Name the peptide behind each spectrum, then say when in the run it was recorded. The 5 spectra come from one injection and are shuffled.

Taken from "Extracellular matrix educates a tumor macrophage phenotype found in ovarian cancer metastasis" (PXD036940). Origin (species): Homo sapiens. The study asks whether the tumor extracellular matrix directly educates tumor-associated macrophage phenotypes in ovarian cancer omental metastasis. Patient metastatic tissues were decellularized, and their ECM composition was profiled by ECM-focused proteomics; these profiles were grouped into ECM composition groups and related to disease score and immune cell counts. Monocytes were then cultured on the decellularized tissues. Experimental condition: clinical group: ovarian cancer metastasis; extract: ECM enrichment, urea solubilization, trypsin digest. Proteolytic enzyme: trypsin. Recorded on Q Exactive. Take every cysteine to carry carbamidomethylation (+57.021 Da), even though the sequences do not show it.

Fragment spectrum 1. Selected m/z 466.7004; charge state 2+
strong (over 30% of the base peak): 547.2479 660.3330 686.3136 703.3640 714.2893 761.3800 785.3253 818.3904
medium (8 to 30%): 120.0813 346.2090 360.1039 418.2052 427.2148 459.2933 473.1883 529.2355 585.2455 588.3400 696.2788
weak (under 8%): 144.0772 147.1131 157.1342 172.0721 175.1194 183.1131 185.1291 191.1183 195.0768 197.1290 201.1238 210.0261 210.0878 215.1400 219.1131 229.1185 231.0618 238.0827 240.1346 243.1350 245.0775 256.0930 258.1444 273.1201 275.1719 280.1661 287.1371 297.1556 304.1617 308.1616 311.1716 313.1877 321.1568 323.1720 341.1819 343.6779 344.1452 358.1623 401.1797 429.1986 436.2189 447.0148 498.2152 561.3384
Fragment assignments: 175.1194 = y1 | 498.2152 = y3 | 585.2455 = y4 | 714.2893 = y5 | 785.3253 = y6 | 219.1131 = b2 | 321.1568 = y2-NH3 | 696.2788 = y5-H2O | 191.1183 = a2 | 120.0813 = imm(F)
Proposed peptide: FAESCYR
Confidence: almost certain
Competing matches: none close
Eluted at 35.1 min

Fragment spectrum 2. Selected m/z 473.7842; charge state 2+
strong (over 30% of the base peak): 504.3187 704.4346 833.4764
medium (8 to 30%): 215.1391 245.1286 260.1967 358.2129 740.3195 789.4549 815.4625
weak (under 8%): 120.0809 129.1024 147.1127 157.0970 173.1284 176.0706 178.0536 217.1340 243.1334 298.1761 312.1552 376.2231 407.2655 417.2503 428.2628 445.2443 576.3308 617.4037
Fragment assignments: 147.1127 = y1 | 260.1967 = y2 | 407.2655 = y3 | 504.3187 = y4 | 617.4037 = y5 | 704.4346 = y6 | 833.4764 = y7 | 243.1334 = b2 | 129.1024 = y1-H2O | 815.4625 = y7-H2O | 312.1552 = b3-H2O | 215.1391 = a2 | 217.1340 = int PF-CO | 245.1286 = int PF | 298.1761 = int SLP | 358.2129 = int LPF | 445.2443 = int SLPF | 120.0809 = imm(F)
Proposed peptide: IESLPFLK
Confidence: almost certain
Competing matches: none close
Eluted at 86.9 min

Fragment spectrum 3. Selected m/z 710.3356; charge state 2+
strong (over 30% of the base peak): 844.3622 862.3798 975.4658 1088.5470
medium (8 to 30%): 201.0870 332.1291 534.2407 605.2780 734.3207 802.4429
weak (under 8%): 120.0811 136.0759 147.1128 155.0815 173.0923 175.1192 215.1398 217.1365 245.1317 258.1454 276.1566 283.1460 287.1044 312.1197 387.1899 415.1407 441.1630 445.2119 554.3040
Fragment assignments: 147.1128 = y1 | 276.1566 = y2 | 534.2407 = y4 | 605.2780 = y5 | 734.3207 = y6 | 862.3798 = y7 | 975.4658 = y8 | 1088.5470 = y9 | 201.0870 = b2 | 332.1291 = b3 | 445.2119 = b4 | 258.1454 = y2-H2O | 387.1899 = y3-H2O | 844.3622 = y7-H2O | 173.0923 = a2 | 217.1365 = int ML-CO | 245.1317 = int ML
Proposed peptide: AEMLLQEAEEEK
Confidence: almost certain
Competing matches: none close
Eluted at 67.1 min

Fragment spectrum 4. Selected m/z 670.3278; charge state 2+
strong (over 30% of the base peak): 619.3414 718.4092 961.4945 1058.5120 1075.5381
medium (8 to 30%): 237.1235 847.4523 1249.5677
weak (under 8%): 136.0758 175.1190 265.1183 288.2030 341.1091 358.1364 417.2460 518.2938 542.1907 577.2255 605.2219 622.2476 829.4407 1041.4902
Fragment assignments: 175.1190 = y1 | 288.2030 = y2 | 417.2460 = y3 | 518.2938 = y4 | 619.3414 = y5 | 718.4092 = y6 | 847.4523 = y7 | 961.4945 = y8 | 1075.5381 = y9 | 265.1183 = b2 | 622.2476 = b5 | 829.4407 = y7-H2O | 1058.5120 = y9-NH3 | 605.2219 = b5-NH3 | 237.1235 = a2 | 358.1364 = int NNE | 136.0758 = imm(Y)
Proposed peptide: TYNNEVTTEIR
Confidence: almost certain
Competing matches: none close
Eluted at 48.1 min

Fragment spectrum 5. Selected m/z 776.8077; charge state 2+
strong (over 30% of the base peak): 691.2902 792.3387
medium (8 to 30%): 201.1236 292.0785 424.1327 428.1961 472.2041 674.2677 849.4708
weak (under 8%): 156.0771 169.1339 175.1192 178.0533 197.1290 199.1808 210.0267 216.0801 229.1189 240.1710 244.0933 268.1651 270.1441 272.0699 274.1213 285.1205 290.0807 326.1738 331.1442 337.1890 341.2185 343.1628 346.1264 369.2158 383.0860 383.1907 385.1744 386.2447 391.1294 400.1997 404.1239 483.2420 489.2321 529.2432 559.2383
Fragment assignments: 424.1327 = y3 | 691.2902 = y6 | 792.3387 = y7 | 229.1189 = b2 | 343.1628 = b3 | 472.2041 = b4 | 674.2677 = y6-NH3 | 201.1236 = a2 | 244.0933 = int NE | 268.1651 = int PGI | 272.0699 = int EC-H2O | 274.1213 = int IC | 290.0807 = int EC | 292.0785 = int CM | 331.1442 = int GIC | 369.2158 = int TPGI | 385.1744 = int ETPG | 391.1294 = int CET | 404.1239 = int NEC | 428.1961 = int PGIC | 559.2383 = int PGICM
Proposed peptide: DINECETPGICMN
Confidence: almost certain
Competing matches: none close
Eluted at 75.9 min